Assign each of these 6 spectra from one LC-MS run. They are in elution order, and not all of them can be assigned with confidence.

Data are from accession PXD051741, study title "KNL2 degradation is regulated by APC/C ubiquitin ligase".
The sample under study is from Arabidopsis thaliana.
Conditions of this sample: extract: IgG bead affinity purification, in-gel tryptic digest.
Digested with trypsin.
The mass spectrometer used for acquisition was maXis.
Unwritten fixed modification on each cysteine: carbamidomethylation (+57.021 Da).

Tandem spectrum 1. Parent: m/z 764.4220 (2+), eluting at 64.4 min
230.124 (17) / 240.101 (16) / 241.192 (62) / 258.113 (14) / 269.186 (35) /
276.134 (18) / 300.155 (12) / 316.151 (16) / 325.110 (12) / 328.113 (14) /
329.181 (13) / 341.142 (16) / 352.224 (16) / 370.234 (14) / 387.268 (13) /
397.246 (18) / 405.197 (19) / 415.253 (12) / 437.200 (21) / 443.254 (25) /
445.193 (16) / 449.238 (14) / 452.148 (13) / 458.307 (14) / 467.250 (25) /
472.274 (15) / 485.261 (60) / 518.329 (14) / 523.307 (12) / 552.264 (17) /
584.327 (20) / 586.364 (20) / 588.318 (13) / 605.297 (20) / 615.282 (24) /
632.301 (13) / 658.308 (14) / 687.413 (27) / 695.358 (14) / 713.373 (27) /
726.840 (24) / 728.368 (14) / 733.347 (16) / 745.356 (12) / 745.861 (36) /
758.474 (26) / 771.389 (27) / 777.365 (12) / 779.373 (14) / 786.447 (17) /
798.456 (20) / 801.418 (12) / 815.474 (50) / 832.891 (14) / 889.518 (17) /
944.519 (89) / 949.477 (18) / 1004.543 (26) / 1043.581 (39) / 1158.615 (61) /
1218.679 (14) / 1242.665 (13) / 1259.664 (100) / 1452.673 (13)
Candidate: (ac)-ILTDVEQTQALVR
Confidence in the match: probable, 85%
Mods: acetylation on the N-terminus; Elemental formula: C66H114N18O23; Calculated mass: 1526.8304 Da; Error: -0.6 ppm; Measured neutral mass: 1526.829 Da; Stretches of unproven order: I1-L2, L11-R13
Identified fragments:
230.124 (17) unassigned / 240.101 (16) unassigned / 241.192 (62) a2 / 258.113 (14) unassigned / 269.186 (35) b2 /
276.134 (18) unassigned / 300.155 (12) unassigned / 316.151 (16) int TDV / 325.110 (12) unassigned / 328.113 (14) unassigned /
329.181 (13) unassigned / 341.142 (16) unassigned / 352.224 (16) b3-18 / 370.234 (14) b3 / 387.268 (13) y3 /
397.246 (18) unassigned / 405.197 (19) unassigned / 415.253 (12) unassigned / 437.200 (21) unassigned / 443.254 (25) unassigned /
445.193 (16) int TDVE / 449.238 (14) unassigned / 452.148 (13) unassigned / 458.307 (14) y4 / 467.250 (25) b4-18 /
472.274 (15) unassigned / 485.261 (60) b4 / 518.329 (14) unassigned / 523.307 (12) unassigned / 552.264 (17) unassigned /
584.327 (20) b5 / 586.364 (20) y5 / 588.318 (13) unassigned / 605.297 (20) unassigned / 615.282 (24) unassigned /
632.301 (13) unassigned / 658.308 (14) unassigned / 687.413 (27) y6 / 695.358 (14) b6-18 / 713.373 (27) b6 /
726.840 (24) unassigned / 728.368 (14) unassigned / 733.347 (16) unassigned / 745.356 (12) unassigned / 745.861 (36) unassigned /
758.474 (26) unassigned / 771.389 (27) unassigned / 777.365 (12) unassigned / 779.373 (14) unassigned / 786.447 (17) unassigned /
798.456 (20) y7-17 / 801.418 (12) unassigned / 815.474 (50) y7 / 832.891 (14) unassigned / 889.518 (17) unassigned /
944.519 (89) y8 / 949.477 (18) unassigned / 1004.543 (26) unassigned / 1043.581 (39) y9 / 1158.615 (61) y10 /
1218.679 (14) unassigned / 1242.665 (13) unassigned / 1259.664 (100) y11 / 1452.673 (13) unassigned

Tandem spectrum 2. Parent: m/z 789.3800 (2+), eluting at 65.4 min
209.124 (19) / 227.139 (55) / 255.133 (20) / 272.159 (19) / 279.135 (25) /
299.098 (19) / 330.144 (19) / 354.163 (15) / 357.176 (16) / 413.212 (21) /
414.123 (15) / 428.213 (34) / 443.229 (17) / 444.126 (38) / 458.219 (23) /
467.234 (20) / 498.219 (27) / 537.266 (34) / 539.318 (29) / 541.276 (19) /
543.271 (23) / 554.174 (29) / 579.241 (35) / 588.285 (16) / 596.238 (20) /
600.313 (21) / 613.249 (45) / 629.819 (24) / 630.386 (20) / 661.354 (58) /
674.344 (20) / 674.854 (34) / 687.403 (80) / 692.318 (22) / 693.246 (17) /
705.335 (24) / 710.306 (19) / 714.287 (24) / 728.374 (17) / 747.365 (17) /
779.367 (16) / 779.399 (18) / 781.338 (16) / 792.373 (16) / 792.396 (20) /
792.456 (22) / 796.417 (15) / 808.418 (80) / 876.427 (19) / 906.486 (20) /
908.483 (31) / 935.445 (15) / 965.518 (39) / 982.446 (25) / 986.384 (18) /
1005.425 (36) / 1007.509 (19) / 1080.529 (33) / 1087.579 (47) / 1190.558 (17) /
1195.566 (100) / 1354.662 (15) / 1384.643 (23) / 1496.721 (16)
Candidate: (+26)-DLQDDFMGGAEIIK
Confidence in the match: outside chance, 35%
Measured neutral mass: 1576.745 Da
Identified fragments:
209.124 (19) unassigned / 227.139 (55) a2 / 255.133 (20) b2 / 272.159 (19) unassigned / 279.135 (25) unassigned /
299.098 (19) unassigned / 330.144 (19) unassigned / 354.163 (15) unassigned / 357.176 (16) int LQD / 413.212 (21) unassigned /
414.123 (15) unassigned / 428.213 (34) unassigned / 443.229 (17) unassigned / 444.126 (38) unassigned / 458.219 (23) unassigned /
467.234 (20) unassigned / 498.219 (27) b4 / 537.266 (34) unassigned / 539.318 (29) unassigned / 541.276 (19) unassigned /
543.271 (23) unassigned / 554.174 (29) unassigned / 579.241 (35) unassigned / 588.285 (16) unassigned / 596.238 (20) unassigned /
600.313 (21) unassigned / 613.249 (45) b5 / 629.819 (24) unassigned / 630.386 (20) y6 / 661.354 (58) unassigned /
674.344 (20) unassigned / 674.854 (34) unassigned / 687.403 (80) y7 / 692.318 (22) unassigned / 693.246 (17) unassigned /
705.335 (24) unassigned / 710.306 (19) unassigned / 714.287 (24) unassigned / 728.374 (17) unassigned / 747.365 (17) unassigned /
779.367 (16) unassigned / 779.399 (18) unassigned / 781.338 (16) unassigned / 792.373 (16) unassigned / 792.396 (20) unassigned /
792.456 (22) unassigned / 796.417 (15) unassigned / 808.418 (80) unassigned / 876.427 (19) unassigned / 906.486 (20) unassigned /
908.483 (31) unassigned / 935.445 (15) unassigned / 965.518 (39) y9 / 982.446 (25) unassigned / 986.384 (18) unassigned /
1005.425 (36) unassigned / 1007.509 (19) unassigned / 1080.529 (33) y10 / 1087.579 (47) unassigned / 1190.558 (17) unassigned /
1195.566 (100) y11 / 1354.662 (15) unassigned / 1384.643 (23) unassigned / 1496.721 (16) unassigned

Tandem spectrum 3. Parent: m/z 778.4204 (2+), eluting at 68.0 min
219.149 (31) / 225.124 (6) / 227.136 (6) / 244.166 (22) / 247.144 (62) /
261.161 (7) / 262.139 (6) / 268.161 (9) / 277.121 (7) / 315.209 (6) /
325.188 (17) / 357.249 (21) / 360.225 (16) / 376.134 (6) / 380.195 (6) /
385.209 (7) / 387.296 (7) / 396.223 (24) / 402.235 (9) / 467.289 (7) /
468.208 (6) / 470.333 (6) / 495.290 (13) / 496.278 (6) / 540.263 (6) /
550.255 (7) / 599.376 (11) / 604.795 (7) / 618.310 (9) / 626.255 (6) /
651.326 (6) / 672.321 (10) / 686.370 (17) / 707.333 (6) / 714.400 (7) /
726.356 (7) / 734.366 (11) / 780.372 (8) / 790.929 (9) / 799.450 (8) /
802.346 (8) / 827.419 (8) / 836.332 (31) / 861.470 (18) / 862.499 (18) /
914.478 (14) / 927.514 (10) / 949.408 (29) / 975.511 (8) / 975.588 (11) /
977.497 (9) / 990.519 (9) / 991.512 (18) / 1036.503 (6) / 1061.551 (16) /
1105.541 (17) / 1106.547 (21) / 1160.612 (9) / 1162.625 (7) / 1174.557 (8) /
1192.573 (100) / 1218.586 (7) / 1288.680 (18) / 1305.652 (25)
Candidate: (+26)-IQGAVFDLPEEIAK
Confidence in the match: probable, 90%
Mods: an acetaldehyde adduct on the N-terminus; Calculated mass: 1554.8294 Da; Error: -2.0 ppm; Measured neutral mass: 1554.826 Da; Stretches of unproven order: I1-Q2, P9-K14
Identified fragments:
219.149 (31) unassigned / 225.124 (6) unassigned / 227.136 (6) unassigned / 244.166 (22) unassigned / 247.144 (62) unassigned /
261.161 (7) unassigned / 262.139 (6) unassigned / 268.161 (9) b2 / 277.121 (7) unassigned / 315.209 (6) unassigned /
325.188 (17) b3 / 357.249 (21) unassigned / 360.225 (16) unassigned / 376.134 (6) unassigned / 380.195 (6) unassigned /
385.209 (7) unassigned / 387.296 (7) unassigned / 396.223 (24) b4 / 402.235 (9) unassigned / 467.289 (7) unassigned /
468.208 (6) unassigned / 470.333 (6) unassigned / 495.290 (13) b5 / 496.278 (6) unassigned / 540.263 (6) unassigned /
550.255 (7) unassigned / 599.376 (11) unassigned / 604.795 (7) unassigned / 618.310 (9) unassigned / 626.255 (6) unassigned /
651.326 (6) unassigned / 672.321 (10) unassigned / 686.370 (17) y6 / 707.333 (6) unassigned / 714.400 (7) unassigned /
726.356 (7) unassigned / 734.366 (11) unassigned / 780.372 (8) unassigned / 790.929 (9) unassigned / 799.450 (8) y7 /
802.346 (8) unassigned / 827.419 (8) unassigned / 836.332 (31) unassigned / 861.470 (18) unassigned / 862.499 (18) unassigned /
914.478 (14) y8 / 927.514 (10) unassigned / 949.408 (29) unassigned / 975.511 (8) unassigned / 975.588 (11) unassigned /
977.497 (9) unassigned / 990.519 (9) unassigned / 991.512 (18) unassigned / 1036.503 (6) unassigned / 1061.551 (16) y9 /
1105.541 (17) unassigned / 1106.547 (21) unassigned / 1160.612 (9) y10 / 1162.625 (7) unassigned / 1174.557 (8) unassigned /
1192.573 (100) unassigned / 1218.586 (7) unassigned / 1288.680 (18) y12 / 1305.652 (25) unassigned

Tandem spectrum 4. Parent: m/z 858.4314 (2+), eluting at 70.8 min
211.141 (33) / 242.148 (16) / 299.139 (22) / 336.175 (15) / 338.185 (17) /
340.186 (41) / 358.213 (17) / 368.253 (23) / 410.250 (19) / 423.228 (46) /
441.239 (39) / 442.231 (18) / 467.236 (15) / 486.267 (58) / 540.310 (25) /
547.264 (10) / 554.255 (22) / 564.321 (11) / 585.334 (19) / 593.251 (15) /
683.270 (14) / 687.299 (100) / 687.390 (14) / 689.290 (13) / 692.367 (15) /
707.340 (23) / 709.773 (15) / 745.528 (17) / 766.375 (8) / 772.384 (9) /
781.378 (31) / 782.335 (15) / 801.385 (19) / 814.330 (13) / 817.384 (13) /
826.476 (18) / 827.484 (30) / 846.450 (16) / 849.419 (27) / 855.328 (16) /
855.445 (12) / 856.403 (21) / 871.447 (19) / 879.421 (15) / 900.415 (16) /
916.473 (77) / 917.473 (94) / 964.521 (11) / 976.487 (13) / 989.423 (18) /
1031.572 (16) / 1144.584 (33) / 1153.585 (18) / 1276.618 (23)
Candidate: (+26)-LAETMDLPIISTDDR
Confidence in the match: probable, 90%
Mods: an acetaldehyde adduct on the N-terminus; Calculated mass: 1714.8448 Da; Error: +2.0 ppm; Measured neutral mass: 1714.848 Da; Stretches of unproven order: L1-A2, P8-I10, S11-R15
Identified fragments:
211.141 (33) b2 / 242.148 (16) unassigned / 299.139 (22) unassigned / 336.175 (15) unassigned / 338.185 (17) unassigned /
340.186 (41) b3 / 358.213 (17) unassigned / 368.253 (23) unassigned / 410.250 (19) unassigned / 423.228 (46) b4-18 /
441.239 (39) b4 / 442.231 (18) unassigned / 467.236 (15) unassigned / 486.267 (58) unassigned / 540.310 (25) unassigned /
547.264 (10) unassigned / 554.255 (22) b5-18 / 564.321 (11) unassigned / 585.334 (19) unassigned / 593.251 (15) y5 /
683.270 (14) unassigned / 687.299 (100) b6 / 687.390 (14) unassigned / 689.290 (13) unassigned / 692.367 (15) unassigned /
707.340 (23) unassigned / 709.773 (15) unassigned / 745.528 (17) unassigned / 766.375 (8) unassigned / 772.384 (9) unassigned /
781.378 (31) unassigned / 782.335 (15) unassigned / 801.385 (19) unassigned / 814.330 (13) unassigned / 817.384 (13) unassigned /
826.476 (18) unassigned / 827.484 (30) unassigned / 846.450 (16) unassigned / 849.419 (27) parent-18^2 / 855.328 (16) unassigned /
855.445 (12) unassigned / 856.403 (21) unassigned / 871.447 (19) unassigned / 879.421 (15) b8-18 / 900.415 (16) unassigned /
916.473 (77) y8 / 917.473 (94) unassigned / 964.521 (11) unassigned / 976.487 (13) unassigned / 989.423 (18) unassigned /
1031.572 (16) unassigned / 1144.584 (33) y10 / 1153.585 (18) unassigned / 1276.618 (23) unassigned

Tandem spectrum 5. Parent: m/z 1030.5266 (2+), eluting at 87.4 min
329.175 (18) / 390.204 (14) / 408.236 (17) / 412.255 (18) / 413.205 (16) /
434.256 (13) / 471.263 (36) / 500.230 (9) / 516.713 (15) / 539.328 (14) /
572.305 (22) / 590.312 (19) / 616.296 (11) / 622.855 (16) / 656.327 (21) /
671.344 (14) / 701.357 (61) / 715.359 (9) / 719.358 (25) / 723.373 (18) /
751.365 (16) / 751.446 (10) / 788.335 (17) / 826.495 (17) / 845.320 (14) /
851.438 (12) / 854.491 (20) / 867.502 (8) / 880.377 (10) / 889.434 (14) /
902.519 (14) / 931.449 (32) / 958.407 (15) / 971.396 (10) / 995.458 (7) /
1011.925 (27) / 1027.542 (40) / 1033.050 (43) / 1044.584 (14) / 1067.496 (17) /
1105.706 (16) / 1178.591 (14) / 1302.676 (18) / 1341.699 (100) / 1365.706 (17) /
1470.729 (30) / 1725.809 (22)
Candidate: (ac)-FLSVTEPSLLGDGGDLEIR
Confidence in the match: uncertain, 40%
Measured neutral mass: 2059.039 Da
Identified fragments:
329.175 (18) unassigned / 390.204 (14) b3 / 408.236 (17) unassigned / 412.255 (18) unassigned / 413.205 (16) unassigned /
434.256 (13) unassigned / 471.263 (36) b4-18 / 500.230 (9) unassigned / 516.713 (15) unassigned / 539.328 (14) unassigned /
572.305 (22) b5-18 / 590.312 (19) b5 / 616.296 (11) unassigned / 622.855 (16) unassigned / 656.327 (21) unassigned /
671.344 (14) y13^2 / 701.357 (61) b6-18 / 715.359 (9) unassigned / 719.358 (25) b6 / 723.373 (18) unassigned /
751.365 (16) unassigned / 751.446 (10) unassigned / 788.335 (17) unassigned / 826.495 (17) unassigned / 845.320 (14) unassigned /
851.438 (12) unassigned / 854.491 (20) unassigned / 867.502 (8) unassigned / 880.377 (10) unassigned / 889.434 (14) unassigned /
902.519 (14) unassigned / 931.449 (32) y9 / 958.407 (15) unassigned / 971.396 (10) unassigned / 995.458 (7) unassigned /
1011.925 (27) unassigned / 1027.542 (40) unassigned / 1033.050 (43) unassigned / 1044.584 (14) unassigned / 1067.496 (17) unassigned /
1105.706 (16) unassigned / 1178.591 (14) unassigned / 1302.676 (18) unassigned / 1341.699 (100) y13 / 1365.706 (17) unassigned /
1470.729 (30) y14 / 1725.809 (22) unassigned

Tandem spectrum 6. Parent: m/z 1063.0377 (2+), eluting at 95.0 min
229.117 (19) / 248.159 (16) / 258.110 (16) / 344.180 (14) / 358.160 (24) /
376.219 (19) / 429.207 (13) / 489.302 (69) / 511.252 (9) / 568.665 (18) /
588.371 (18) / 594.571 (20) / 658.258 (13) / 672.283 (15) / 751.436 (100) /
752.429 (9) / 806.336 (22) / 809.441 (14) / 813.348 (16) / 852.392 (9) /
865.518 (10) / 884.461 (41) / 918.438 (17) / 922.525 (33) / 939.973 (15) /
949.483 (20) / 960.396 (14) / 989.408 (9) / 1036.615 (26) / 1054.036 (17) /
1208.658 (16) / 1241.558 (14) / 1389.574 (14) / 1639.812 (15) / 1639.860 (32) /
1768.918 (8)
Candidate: DLEQN(deam)GFLDDLIYVLQTK
Confidence in the match: favoured, 70%
Measured neutral mass: 2124.061 Da
Identified fragments:
229.117 (19) b2 / 248.159 (16) y2 / 258.110 (16) int EQ / 344.180 (14) unassigned / 358.160 (24) b3 /
376.219 (19) y3 / 429.207 (13) unassigned / 489.302 (69) y4 / 511.252 (9) unassigned / 568.665 (18) unassigned /
588.371 (18) y5 / 594.571 (20) unassigned / 658.258 (13) b6 / 672.283 (15) unassigned / 751.436 (100) y6 /
752.429 (9) unassigned / 806.336 (22) unassigned / 809.441 (14) unassigned / 813.348 (16) unassigned / 852.392 (9) unassigned /
865.518 (10) unassigned / 884.461 (41) y15^2 / 918.438 (17) unassigned / 922.525 (33) unassigned / 939.973 (15) y16-18^2 /
949.483 (20) unassigned / 960.396 (14) unassigned / 989.408 (9) unassigned / 1036.615 (26) unassigned / 1054.036 (17) parent-18^2 /
1208.658 (16) unassigned / 1241.558 (14) unassigned / 1389.574 (14) unassigned / 1639.812 (15) unassigned / 1639.860 (32) y14 /
1768.918 (8) unassigned